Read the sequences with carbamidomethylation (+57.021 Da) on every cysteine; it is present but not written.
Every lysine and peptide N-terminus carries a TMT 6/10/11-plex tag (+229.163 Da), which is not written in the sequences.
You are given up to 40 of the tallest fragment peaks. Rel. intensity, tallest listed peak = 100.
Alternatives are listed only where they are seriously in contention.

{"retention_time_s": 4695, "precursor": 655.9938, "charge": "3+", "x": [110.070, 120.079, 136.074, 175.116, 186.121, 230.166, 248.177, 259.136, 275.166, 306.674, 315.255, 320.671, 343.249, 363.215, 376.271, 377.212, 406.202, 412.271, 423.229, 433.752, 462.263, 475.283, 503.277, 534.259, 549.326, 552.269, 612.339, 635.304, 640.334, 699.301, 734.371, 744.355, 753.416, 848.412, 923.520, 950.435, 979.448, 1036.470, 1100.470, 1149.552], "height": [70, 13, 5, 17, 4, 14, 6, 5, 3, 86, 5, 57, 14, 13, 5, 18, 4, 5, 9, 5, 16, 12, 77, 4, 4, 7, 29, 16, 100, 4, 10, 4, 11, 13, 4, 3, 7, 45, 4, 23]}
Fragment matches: y1 = 175.116; y3 = 423.229; y4 = 552.269; y5 = 699.301; y9 = 1100.470; b1 = 343.249; b2 = 503.277; b3 = 640.334; b3++ = 320.671; b4 = 753.416; b4++ = 377.212; b5++ = 433.752; b6 = 923.520; b6++ = 462.263; y2-NH3 = 259.136; y3-NH3 = 406.202; y4-H2O = 534.259; y5-CH4SO = 635.304; y6-CH4SO = 734.371; y7-CH4SO = 848.412; y8-CH4SO = 979.448; y9-CH4SO = 1036.470; y10-CH4SO = 1149.552; a1 = 315.255; a2 = 475.283; a3 = 612.339; imm H = 110.070; imm F = 120.079; cleaved tag = 230.166
Peptide call: LCHLLGMNVM(ox)EFTR
Confidence: 65%
Close rivals: LCHLLGM(ox)NVMEFTR (30%)
Too few site-determining ions to place the modification firmly.
Source protein: Myosin-10 (Myh10, Q61879); Protein positions: 381-394; Species: Mus musculus; Precursor neutral mass: 1964.960 Da

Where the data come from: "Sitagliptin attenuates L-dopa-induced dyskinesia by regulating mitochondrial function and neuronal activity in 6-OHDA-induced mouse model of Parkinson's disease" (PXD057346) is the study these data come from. The sample was sourced from Mus musculus. Conditions of this sample: run type: fraction series; material: striatum; mixed conditions: vehicle + L-dopa and sitagliptin + L-dopa; fraction: fraction 09. Digested with trypsin. MS instrument: Orbitrap Exploris 240 | fragmentation: HCD.